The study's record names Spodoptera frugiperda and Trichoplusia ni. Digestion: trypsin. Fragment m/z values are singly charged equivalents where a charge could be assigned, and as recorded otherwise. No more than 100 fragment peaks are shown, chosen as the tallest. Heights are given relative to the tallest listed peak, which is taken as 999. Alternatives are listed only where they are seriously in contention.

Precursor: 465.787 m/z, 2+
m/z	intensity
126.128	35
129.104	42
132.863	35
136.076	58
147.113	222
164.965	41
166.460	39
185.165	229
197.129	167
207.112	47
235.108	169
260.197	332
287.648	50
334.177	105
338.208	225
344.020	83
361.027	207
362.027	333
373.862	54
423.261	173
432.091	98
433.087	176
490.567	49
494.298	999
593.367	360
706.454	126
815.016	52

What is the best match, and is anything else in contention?
[Gln->pyro-Glu]-QLLVAYIK, probability 0.99

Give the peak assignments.
ion	m/z
y1-H2O	129.104
imm Y	136.076
y1	147.113
a2	197.129
b2-H2O	207.112
AY internal	235.108
y2	260.197
VAY internal	334.177
b3	338.208
y3	423.261
y4	494.298
y5	593.367
y6	706.454

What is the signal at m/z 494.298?
The peak at m/z 494.298 comes from y4, that is, the last 4 residues (AYIK), charge 1+.

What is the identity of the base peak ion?
At m/z 494.298: y4, corresponding to the last 4 residues (AYIK), charge 1+.

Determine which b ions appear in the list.
b3.